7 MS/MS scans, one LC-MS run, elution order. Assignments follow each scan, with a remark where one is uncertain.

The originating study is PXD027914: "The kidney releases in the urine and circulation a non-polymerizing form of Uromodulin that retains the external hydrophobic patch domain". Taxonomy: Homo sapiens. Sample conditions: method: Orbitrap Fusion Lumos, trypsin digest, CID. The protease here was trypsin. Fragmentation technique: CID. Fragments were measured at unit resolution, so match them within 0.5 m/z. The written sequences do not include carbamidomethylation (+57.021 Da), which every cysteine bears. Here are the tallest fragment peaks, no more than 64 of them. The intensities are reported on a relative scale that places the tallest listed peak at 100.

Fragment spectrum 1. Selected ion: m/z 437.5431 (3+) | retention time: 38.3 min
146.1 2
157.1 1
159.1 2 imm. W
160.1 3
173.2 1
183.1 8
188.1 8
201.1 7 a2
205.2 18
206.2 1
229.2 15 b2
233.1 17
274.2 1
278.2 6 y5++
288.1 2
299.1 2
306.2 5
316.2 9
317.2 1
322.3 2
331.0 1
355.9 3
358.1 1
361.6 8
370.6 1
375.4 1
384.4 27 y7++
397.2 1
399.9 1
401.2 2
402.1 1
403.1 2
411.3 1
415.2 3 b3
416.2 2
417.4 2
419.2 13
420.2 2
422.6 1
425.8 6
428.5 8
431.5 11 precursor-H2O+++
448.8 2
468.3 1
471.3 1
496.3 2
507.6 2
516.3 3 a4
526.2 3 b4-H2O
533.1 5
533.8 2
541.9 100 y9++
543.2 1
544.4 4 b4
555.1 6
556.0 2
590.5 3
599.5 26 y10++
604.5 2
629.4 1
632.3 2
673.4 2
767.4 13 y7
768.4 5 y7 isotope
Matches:
- LDWEPDSGHVR: 99%
Mods: none
Formula: C57H83N17O19
Error: +1.8 ppm
Explained intensity: 57%
Cleavages seen: 5 of 10
Source protein: Cadherin-16 (CDH16, O75309)
Specificity: one end was not made by the enzyme

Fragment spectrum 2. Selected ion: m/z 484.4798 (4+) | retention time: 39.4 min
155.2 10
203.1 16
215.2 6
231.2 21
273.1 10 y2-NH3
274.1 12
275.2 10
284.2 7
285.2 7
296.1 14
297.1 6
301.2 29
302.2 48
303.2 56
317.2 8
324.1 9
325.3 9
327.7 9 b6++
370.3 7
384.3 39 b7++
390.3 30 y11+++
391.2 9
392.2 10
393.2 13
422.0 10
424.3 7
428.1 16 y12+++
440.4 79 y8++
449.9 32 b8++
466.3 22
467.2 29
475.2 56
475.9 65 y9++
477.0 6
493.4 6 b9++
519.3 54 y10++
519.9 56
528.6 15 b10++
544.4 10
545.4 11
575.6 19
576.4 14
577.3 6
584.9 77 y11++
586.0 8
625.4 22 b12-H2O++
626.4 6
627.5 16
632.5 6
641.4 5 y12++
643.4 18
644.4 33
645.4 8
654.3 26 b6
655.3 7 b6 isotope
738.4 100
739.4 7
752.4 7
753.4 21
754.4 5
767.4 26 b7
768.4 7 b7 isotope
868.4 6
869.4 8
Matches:
- HTASAWLMSAPNSGPHN(deam)R: 65%
- HTASAWLMSAPN(deam)SGPHNR: 20%
- other: 15%
The site of the modification is ambiguous.
Source protein: N-acetylmuramoyl-L-alanine amidase (PGLYRP2, Q96PD5)

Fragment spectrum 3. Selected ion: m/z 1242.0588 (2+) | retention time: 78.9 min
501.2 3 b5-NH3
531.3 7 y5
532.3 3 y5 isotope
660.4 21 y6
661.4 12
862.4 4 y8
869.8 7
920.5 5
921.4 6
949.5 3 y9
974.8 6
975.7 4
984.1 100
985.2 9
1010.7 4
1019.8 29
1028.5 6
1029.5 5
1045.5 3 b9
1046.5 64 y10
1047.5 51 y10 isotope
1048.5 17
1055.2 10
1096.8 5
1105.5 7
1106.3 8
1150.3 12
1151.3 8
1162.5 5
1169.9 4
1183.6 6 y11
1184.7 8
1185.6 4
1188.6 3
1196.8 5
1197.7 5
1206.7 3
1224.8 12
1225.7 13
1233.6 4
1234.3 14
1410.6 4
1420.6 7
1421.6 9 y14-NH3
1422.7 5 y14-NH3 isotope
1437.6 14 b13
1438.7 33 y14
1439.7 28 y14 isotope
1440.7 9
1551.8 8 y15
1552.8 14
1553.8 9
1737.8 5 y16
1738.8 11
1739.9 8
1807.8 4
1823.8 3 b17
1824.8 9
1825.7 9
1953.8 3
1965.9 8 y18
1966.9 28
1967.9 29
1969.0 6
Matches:
- CNTAAPMWLN(-nh3)GTHPSSDEGIVSR: 70%
- other: 30%

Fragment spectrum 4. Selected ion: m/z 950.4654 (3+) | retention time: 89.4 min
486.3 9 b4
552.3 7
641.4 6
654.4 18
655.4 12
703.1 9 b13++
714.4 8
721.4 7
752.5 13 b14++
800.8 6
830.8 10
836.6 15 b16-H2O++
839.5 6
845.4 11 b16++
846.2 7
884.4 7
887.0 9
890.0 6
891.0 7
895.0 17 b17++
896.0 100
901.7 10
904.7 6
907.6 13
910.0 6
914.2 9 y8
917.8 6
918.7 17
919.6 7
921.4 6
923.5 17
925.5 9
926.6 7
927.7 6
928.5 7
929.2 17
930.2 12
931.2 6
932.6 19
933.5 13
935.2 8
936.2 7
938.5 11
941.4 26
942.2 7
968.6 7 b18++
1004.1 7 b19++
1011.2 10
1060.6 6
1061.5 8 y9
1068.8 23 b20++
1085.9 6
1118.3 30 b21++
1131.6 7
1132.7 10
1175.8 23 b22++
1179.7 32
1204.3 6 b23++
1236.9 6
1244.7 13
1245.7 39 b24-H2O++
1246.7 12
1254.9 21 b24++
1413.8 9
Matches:
- TIDRLAGKPTHVN(deam)VSVVM(ox)AEVDGTCY: 35%
- other: 65%

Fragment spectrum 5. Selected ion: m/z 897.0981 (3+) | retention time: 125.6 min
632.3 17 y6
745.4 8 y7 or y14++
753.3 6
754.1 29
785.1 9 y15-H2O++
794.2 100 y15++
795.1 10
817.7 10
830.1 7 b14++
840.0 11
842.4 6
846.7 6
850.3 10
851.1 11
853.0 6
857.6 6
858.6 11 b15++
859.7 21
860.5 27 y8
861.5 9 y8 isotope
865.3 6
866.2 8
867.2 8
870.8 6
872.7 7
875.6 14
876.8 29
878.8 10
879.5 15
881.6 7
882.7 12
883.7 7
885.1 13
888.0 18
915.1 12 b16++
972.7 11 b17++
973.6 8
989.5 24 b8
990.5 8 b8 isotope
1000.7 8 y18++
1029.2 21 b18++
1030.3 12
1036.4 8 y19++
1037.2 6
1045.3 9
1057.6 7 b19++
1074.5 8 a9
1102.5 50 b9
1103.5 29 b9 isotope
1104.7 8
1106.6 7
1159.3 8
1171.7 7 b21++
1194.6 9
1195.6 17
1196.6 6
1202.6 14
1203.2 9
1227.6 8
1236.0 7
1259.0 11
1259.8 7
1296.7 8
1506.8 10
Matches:
- SHVYMAWNIPQEDSGIDIGDITAR via the M+1 peak: 99%
Mods: none
Formula: C117H178N32O39S
Explained intensity: 45%
Cleavages seen: 11 of 23
Source protein: Polypeptide N-acetylgalactosaminyltransferase 18 (GALNT18, Q6P9A2)

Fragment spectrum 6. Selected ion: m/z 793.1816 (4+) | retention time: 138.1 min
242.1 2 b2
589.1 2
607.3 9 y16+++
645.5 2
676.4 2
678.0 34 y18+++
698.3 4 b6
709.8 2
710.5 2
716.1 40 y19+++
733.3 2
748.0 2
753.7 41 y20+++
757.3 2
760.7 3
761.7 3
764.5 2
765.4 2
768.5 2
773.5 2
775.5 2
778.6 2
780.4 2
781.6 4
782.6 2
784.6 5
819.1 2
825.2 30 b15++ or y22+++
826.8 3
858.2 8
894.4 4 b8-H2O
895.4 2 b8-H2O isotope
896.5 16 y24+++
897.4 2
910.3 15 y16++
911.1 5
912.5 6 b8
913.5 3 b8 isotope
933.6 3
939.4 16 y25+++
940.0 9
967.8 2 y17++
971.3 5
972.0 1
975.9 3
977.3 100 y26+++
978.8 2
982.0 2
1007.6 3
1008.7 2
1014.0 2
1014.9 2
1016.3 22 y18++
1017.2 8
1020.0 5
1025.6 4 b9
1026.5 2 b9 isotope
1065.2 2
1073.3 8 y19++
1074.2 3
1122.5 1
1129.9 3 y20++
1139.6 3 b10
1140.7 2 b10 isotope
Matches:
- IQLEN(deam)VTLLNPDPAEGPKPRPAVWLSWK: 80%
- IQ(deam)LENVTLLNPDPAEGPKPRPAVWLSWK: 10%
The site of the modification is ambiguous.
Source protein: Roundabout homolog 4 (ROBO4, Q8WZ75)

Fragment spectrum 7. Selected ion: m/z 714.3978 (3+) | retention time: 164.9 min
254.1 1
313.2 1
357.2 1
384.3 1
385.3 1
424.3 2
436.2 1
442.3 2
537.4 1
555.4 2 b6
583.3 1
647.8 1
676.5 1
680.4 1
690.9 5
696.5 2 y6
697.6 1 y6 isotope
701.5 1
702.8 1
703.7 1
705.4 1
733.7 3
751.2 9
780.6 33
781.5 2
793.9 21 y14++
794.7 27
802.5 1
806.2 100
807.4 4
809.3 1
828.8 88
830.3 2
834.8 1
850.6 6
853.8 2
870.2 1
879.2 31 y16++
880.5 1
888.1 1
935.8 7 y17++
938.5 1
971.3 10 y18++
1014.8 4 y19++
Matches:
- ISALGLPTN(deam)LTHILLFGM(ox)GR: 85%
- other: 15%
Mods: deamidation on N9 and oxidation on M18
Formula: C97H161N25O27S
Error: +0.1 ppm
Explained intensity: 20%
Cleavages seen: 6 of 19
Source protein: Platelet glycoprotein V (GP5, P40197)